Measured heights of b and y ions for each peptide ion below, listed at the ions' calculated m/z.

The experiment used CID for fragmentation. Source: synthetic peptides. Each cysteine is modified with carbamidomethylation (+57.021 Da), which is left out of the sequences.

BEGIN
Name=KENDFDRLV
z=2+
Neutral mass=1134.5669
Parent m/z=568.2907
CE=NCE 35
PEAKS
	231.1703:3 [y2]
	244.1110:1 [b4^2]
	251.6528:1 [y4^2]
	258.1448:6 [b2]
	325.1870:1 [y5^2]
	372.1878:4 [b3]
	375.1587:1 [b6^2]
	382.7005:1 [y6^2]
	387.2714:70 [y3]
	453.2092:23 [b7^2]
	487.2147:70 [b4]
	502.2984:20 [y4]
	504.2433:1 [y8^2]
	509.7513:43 [b8^2]
	634.2831:4 [b5]
	649.3668:99 [y5]
	749.3101:39 [b6]
	764.3937:25 [y6]
	878.4366:100 [y7]
	905.4112:3 [b7]
	1007.4792:94 [y8]
	1018.4952:6 [b8]
END

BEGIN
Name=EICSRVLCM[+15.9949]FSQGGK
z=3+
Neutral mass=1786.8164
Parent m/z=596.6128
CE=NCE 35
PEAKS
	195.1108:1 [y4^2]
	204.1343:3 [y2]
	238.6268:2 [y5^2]
	243.1339:6 [b2]
	261.1557:12 [y3]
	312.1610:6 [y6^2]
	373.1867:6 [b6^2]
	385.6787:32 [y7^2]
	389.2143:9 [y4]
	403.1646:7 [b3]
	465.6940:51 [y8^2]
	476.2463:37 [y5]
	490.1966:7 [b4]
	522.2361:40 [y9^2]
	571.7703:21 [y10^2]
	623.3148:29 [y6]
	646.2977:5 [b5]
	649.8209:31 [y11^2]
	656.7960:16 [b10^2]
	693.3369:79 [y12^2]
	700.3120:16 [b11^2]
	745.3661:16 [b6]
	770.3502:54 [y7]
	773.3522:100 [y13^2]
	792.8520:11 [b13^2]
	821.3627:19 [b14^2]
	858.4502:8 [b7]
	930.3808:46 [y8]
	1018.4808:3 [b8]
	1043.4648:7 [y9]
	1142.5333:1 [y10]
	1165.5162:1 [b9]
	1312.5847:1 [b10]
	1399.6167:1 [b11]
END

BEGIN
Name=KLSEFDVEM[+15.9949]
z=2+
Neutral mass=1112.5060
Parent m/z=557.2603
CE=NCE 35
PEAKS
	166.0532:21 [y1]
	242.1863:6 [b2]
	295.0958:31 [y2]
	303.1683:2 [b5^2]
	329.2183:6 [b3]
	394.1642:13 [y3]
	410.2160:4 [b7^2]
	458.2609:22 [b4]
	474.7373:7 [b8^2]
	509.1912:32 [y4]
	605.3293:46 [b5]
	656.2596:22 [y5]
	720.3563:19 [b6]
	785.3022:6 [y6]
	819.4247:80 [b7]
	872.3342:9 [y7]
	948.4673:100 [b8]
	985.4183:1 [y8]
END

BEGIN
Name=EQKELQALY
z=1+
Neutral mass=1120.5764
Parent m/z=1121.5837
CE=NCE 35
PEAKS
	366.2024:1 [y3]
	386.2034:2 [b3]
	494.2609:1 [y4]
	515.2460:7 [b4]
	607.3450:3 [y5]
	628.3301:10 [b5]
	736.3876:1 [y6]
	756.3887:15 [b6]
	827.4258:22 [b7]
	864.4825:20 [y7]
	940.5098:100 [b8]
	992.5411:10 [y8]
END

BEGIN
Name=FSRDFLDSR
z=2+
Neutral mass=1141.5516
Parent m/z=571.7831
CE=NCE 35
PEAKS
	175.1190:2 [y1]
	235.1077:1 [b2]
	262.1510:75 [y2]
	327.1557:1 [b5^2]
	376.6823:1 [y6^2]
	377.1779:1 [y3]
	383.6978:1 [b6^2]
	391.2088:1 [b3]
	441.2112:1 [b7^2]
	454.7329:1 [y7^2]
	484.7273:1 [b8^2]
	490.2620:1 [y4]
	498.2489:1 [y8^2]
	506.2358:5 [b4]
	637.3304:5 [y5]
	653.3042:1 [b5]
	752.3574:2 [y6]
	766.3882:1 [b6]
	881.4152:100 [b7]
	968.4472:1 [b8]
	995.4905:1 [y8]
END

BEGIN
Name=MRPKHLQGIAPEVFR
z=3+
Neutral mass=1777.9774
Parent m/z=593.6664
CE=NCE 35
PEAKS
	175.1190:3 [y1]
	193.1045:1 [b3^2]
	211.1315:2 [y3^2]
	257.1519:1 [b4^2]
	275.6528:1 [y4^2]
	288.1489:26 [b2]
	322.1874:3 [y2]
	324.1792:14 [y5^2]
	325.6814:4 [b5^2]
	359.6978:4 [y6^2]
	382.2234:26 [b6^2]
	385.2016:1 [b3]
	416.2398:1 [y7^2]
	421.2558:18 [y3]
	446.2527:26 [b7^2]
	474.7635:16 [b8^2]
	508.7798:7 [y9^2]
	513.2966:28 [b4]
	531.3055:51 [b9^2]
	550.2984:17 [y4]
	565.3218:13 [y10^2]
	566.8240:77 [b10^2]
	615.3504:3 [b11^2]
	633.8513:25 [y11^2]
	647.3511:100 [y5]
	650.3555:28 [b5]
	679.8717:17 [b12^2]
	697.8988:2 [y12^2]
	718.3882:86 [y6]
	729.4059:13 [b13^2]
	746.4252:40 [y13^2]
	763.4396:21 [b6]
	802.9401:5 [b14^2]
	824.4757:4 [y14^2]
	831.4723:19 [y7]
	888.4938:78 [y8]
	891.4982:4 [b7]
	948.5196:1 [b8]
	1016.5524:25 [y9]
	1061.6036:1 [b9]
	1129.6365:6 [y10]
	1132.6407:5 [b10]
	1229.6936:1 [b11]
	1266.6953:1 [y11]
END

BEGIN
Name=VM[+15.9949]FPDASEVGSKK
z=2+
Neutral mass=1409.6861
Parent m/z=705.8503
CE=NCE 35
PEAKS
	247.1111:20 [b2]
	275.2078:2 [y2]
	324.1898:1 [y6^2]
	362.2398:2 [y3]
	367.7058:1 [y7^2]
	394.1795:25 [b3]
	403.2243:1 [y8^2]
	419.2613:14 [y4]
	460.7378:2 [y9^2]
	491.2323:2 [b4]
	509.2642:16 [y10^2]
	518.3297:9 [y5]
	582.7984:68 [y11^2]
	606.2592:10 [b5]
	647.3723:7 [y6]
	656.3161:19 [y12^2]
	677.2963:11 [b6]
	734.4043:9 [y7]
	764.3284:2 [b7]
	805.4414:25 [y8]
	893.3710:4 [b8]
	920.4683:7 [y9]
	992.4393:5 [b9]
	1017.5211:100 [y10]
	1049.4608:1 [b10]
	1136.4928:1 [b11]
	1164.5895:53 [y11]
	1264.5878:3 [b12]
	1311.6249:1 [y12]
END

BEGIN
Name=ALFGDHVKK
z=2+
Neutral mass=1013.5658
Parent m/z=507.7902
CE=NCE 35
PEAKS
	147.1128:3 [y1]
	185.1284:11 [b2]
	256.1712:1 [y4^2]
	275.2078:9 [y2]
	313.6847:1 [y5^2]
	321.1557:2 [b6^2]
	332.1969:4 [b3]
	342.1954:2 [y6^2]
	374.2762:4 [y3]
	389.2183:2 [b4]
	415.7296:100 [y7^2]
	434.7374:1 [b8^2]
	472.2716:16 [y8^2]
	511.3351:6 [y4]
	626.3621:5 [y5]
	641.3042:5 [b6]
	683.3835:35 [y6]
	740.3726:18 [b7]
	830.4519:51 [y7]
	868.4676:21 [b8]
	943.5359:1 [y8]
END